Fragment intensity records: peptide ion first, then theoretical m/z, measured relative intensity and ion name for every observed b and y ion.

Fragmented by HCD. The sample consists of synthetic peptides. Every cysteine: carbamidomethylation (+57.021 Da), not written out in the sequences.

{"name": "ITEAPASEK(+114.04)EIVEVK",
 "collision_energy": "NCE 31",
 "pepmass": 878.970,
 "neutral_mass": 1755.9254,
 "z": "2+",
 "mzs": [147.113, 215.139, 246.181, 344.182, 375.224, 415.219, 474.292, 587.376, 671.864, 707.383, 716.419, 771.904, 822.428, 958.557, 1087.599, 1174.631, 1245.668, 1342.721, 1413.758, 1542.801],
 "intensities": [10, 20, 14, 18, 11, 11, 9, 3, 100, 31, 7, 4, 16, 8, 8, 16, 10, 72, 17, 10],
 "annotation": ["y1", "b2", "y2", "b3", "y3", "b4", "y4", "y5", "y11²⁺", "y12²⁺", "y6", "y13²⁺", "y14²⁺", "y7", "y8", "y9", "y10", "y11", "y12", "y13"]}

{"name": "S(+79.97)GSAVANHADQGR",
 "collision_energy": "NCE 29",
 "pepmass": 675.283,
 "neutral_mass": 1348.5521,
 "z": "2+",
 "mzs": [175.119, 312.059, 360.199, 383.096, 434.705, 475.226, 484.239, 519.757, 546.263, 563.273, 591.784, 683.322, 797.365, 868.402, 967.470],
 "intensities": [12, 18, 44, 19, 7, 14, 23, 27, 23, 13, 36, 33, 47, 100, 22],
 "annotation": ["y1", "b3", "y3", "b4", "y8²⁺", "y4", "y9²⁺", "y10²⁺", "y5", "y11²⁺", "y12²⁺", "y6", "y7", "y8", "y9"]}

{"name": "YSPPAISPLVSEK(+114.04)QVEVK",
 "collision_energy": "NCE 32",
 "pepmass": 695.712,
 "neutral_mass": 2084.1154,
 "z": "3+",
 "mzs": [147.113, 246.181, 251.103, 375.224, 422.748, 474.292, 487.269, 530.785, 580.320, 602.351, 629.329, 685.388, 728.904, 820.965, 844.489, 869.491, 918.017, 973.531, 1060.563, 1159.632, 1272.716, 1369.769, 1456.801, 1569.885],
 "intensities": [30, 33, 14, 20, 11, 19, 4, 27, 12, 25, 3, 20, 13, 4, 39, 26, 55, 21, 100, 23, 4, 29, 15, 3],
 "annotation": ["y1", "y2", "b2", "y3", "y6²⁺", "y4", "y7²⁺", "y8²⁺", "y9²⁺", "y5", "b6", "y11²⁺", "y12²⁺", "y14²⁺", "y6", "y15²⁺", "y16²⁺", "y7", "y8", "y9", "y10", "y11", "y12", "y13"]}

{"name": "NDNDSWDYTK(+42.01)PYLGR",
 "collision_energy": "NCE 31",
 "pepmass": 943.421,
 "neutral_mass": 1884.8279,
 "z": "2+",
 "mzs": [175.119, 230.077, 232.140, 344.120, 345.224, 459.147, 508.288, 546.179, 605.341, 775.446, 847.285, 876.494, 1039.557, 1154.584, 1340.663, 1427.695, 1542.722],
 "intensities": [4, 18, 20, 5, 9, 8, 4, 5, 100, 24, 3, 31, 41, 49, 25, 15, 7],
 "annotation": ["y1", "b2", "y2", "b3", "y3", "b4", "y4", "b5", "y5", "y6", "b7", "y7", "y8", "y9", "y10", "y11", "y12"]}

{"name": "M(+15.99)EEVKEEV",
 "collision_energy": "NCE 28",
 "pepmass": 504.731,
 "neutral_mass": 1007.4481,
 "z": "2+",
 "mzs": [118.086, 247.129, 277.085, 376.171, 381.671, 406.128, 446.192, 504.266, 603.335, 633.291, 732.377, 762.334, 861.420, 891.376],
 "intensities": [70, 10, 77, 10, 7, 68, 43, 74, 95, 7, 100, 28, 36, 60],
 "annotation": ["y1", "y2", "b2", "y3", "b6²⁺", "b3", "b7²⁺", "y4", "y5", "b5", "y6", "b6", "y7", "b7"]}

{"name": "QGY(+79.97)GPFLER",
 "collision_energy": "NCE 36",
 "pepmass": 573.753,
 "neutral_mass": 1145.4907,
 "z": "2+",
 "mzs": [175.119, 186.087, 304.162, 331.187, 359.698, 417.246, 429.117, 564.314, 661.367, 718.388, 961.418, 972.386, 1018.439],
 "intensities": [73, 8, 72, 25, 2, 97, 2, 43, 70, 100, 24, 2, 23],
 "annotation": ["y1", "b2", "y2", "y5²⁺", "y6²⁺", "y3", "b3", "y4", "y5", "y6", "y7", "b8", "y8"]}

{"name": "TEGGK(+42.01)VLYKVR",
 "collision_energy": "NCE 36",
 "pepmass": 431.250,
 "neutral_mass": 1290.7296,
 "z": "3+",
 "mzs": [175.119, 231.098, 274.187, 283.176, 389.253, 402.282, 502.816, 531.327, 565.346, 678.430, 777.498],
 "intensities": [48, 12, 14, 3, 2, 25, 2, 7, 68, 100, 62],
 "annotation": ["y1", "b2", "y2", "y4²⁺", "y6²⁺", "y3", "y8²⁺", "y9²⁺", "y4", "y5", "y6"]}

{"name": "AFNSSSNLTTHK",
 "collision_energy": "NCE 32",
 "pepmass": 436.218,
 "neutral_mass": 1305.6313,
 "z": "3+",
 "mzs": [147.113, 219.113, 284.172, 300.179, 333.156, 357.201, 385.219, 400.717, 420.188, 444.233, 486.267, 487.749, 544.770, 599.351, 713.394, 800.426, 887.458, 974.490],
 "intensities": [23, 43, 71, 4, 4, 6, 52, 11, 3, 14, 100, 22, 8, 47, 34, 66, 64, 26],
 "annotation": ["y1", "b2", "y2", "y5²⁺", "b3", "y6²⁺", "y3", "y7²⁺", "b4", "y8²⁺", "y4", "y9²⁺", "y10²⁺", "y5", "y6", "y7", "y8", "y9"]}

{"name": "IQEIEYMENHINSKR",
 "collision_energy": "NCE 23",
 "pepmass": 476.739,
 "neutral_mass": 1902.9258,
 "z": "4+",
 "mzs": [175.119, 242.150, 371.193, 376.857, 377.720, 431.212, 434.741, 474.226, 484.277, 499.262, 504.289, 511.921, 554.935, 564.783, 597.621, 613.319, 617.373, 646.314, 710.836, 767.378, 776.383],
 "intensities": [8, 23, 23, 11, 6, 23, 17, 15, 19, 74, 8, 9, 6, 100, 9, 19, 4, 83, 30, 6, 8],
 "annotation": ["y1", "b2", "b3", "y9³⁺", "y6²⁺", "y10³⁺", "y7²⁺", "y11³⁺", "b4", "y8²⁺", "y4", "y12³⁺", "y13³⁺", "y9²⁺", "y14³⁺", "b5", "y5", "y10²⁺", "y11²⁺", "y12²⁺", "b6"]}

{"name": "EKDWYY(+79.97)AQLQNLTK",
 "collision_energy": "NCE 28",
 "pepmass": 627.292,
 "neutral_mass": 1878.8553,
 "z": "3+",
 "mzs": [147.113, 248.160, 258.145, 358.719, 361.245, 458.267, 475.287, 483.176, 518.694, 582.724, 603.346, 716.430, 722.314, 844.489, 915.526, 965.344, 1036.381, 1158.555, 1164.440],
 "intensities": [20, 23, 3, 11, 10, 4, 37, 25, 9, 5, 66, 100, 20, 37, 30, 23, 21, 4, 20],
 "annotation": ["y1", "y2", "b2", "y6²⁺", "y3", "y8²⁺", "y4", "b6²⁺", "b7²⁺", "b8²⁺", "y5", "y6", "b5", "y7", "y8", "b6", "b7", "y9", "b8"]}

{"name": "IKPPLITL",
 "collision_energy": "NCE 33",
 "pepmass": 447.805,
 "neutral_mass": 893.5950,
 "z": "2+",
 "mzs": [132.102, 233.150, 242.186, 275.192, 339.239, 346.234, 436.292, 549.376, 556.370, 653.423, 662.460, 763.508, 781.518],
 "intensities": [32, 69, 14, 2, 1, 2, 5, 21, 8, 100, 11, 6, 10],
 "annotation": ["y1", "y2", "b2", "b5²⁺", "b3", "y3", "b4", "b5", "y5", "y6", "b6", "b7", "y7"]}

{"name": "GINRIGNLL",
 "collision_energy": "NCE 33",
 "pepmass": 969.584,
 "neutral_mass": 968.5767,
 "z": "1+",
 "mzs": [171.113, 285.156, 441.257, 529.334, 554.341, 611.362, 685.436, 725.405, 799.478, 838.489],
 "intensities": [19, 45, 100, 13, 16, 13, 13, 35, 10, 29],
 "annotation": ["b2", "b3", "b4", "y5", "b5", "b6", "y6", "b7", "y7", "b8"]}

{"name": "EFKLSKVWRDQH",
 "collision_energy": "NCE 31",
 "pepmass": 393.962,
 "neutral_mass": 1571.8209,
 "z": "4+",
 "mzs": [156.077, 278.135, 280.809, 284.135, 323.507, 352.518, 371.175, 390.212, 392.229, 399.162, 420.709, 430.572, 432.911, 473.258, 481.933, 484.757, 528.273, 555.263, 584.815, 648.862, 741.343, 840.411],
 "intensities": [100, 2, 2, 9, 1, 10, 60, 17, 3, 3, 67, 3, 9, 2, 3, 18, 25, 9, 13, 2, 25, 13],
 "annotation": ["y1", "y4²⁺", "y6³⁺", "y2", "y7³⁺", "y8³⁺", "y5²⁺", "y9³⁺", "b9³⁺", "y3", "y6²⁺", "b10³⁺", "y10³⁺", "b11³⁺", "y11³⁺", "y7²⁺", "y8²⁺", "y4", "y9²⁺", "y10²⁺", "y5", "y6"]}

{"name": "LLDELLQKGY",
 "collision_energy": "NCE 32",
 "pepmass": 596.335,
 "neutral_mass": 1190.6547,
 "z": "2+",
 "mzs": [182.081, 227.175, 239.103, 342.202, 361.216, 367.198, 471.245, 495.256, 584.329, 608.340, 697.413, 721.424, 825.472, 850.467, 965.494, 1010.588, 1078.578],
 "intensities": [26, 58, 14, 36, 2, 100, 70, 44, 21, 50, 5, 32, 4, 21, 98, 7, 24],
 "annotation": ["y1", "b2", "y2", "b3", "y6²⁺", "y3", "b4", "y4", "b5", "y5", "b6", "y6", "b7", "y7", "y8", "b9", "y9"]}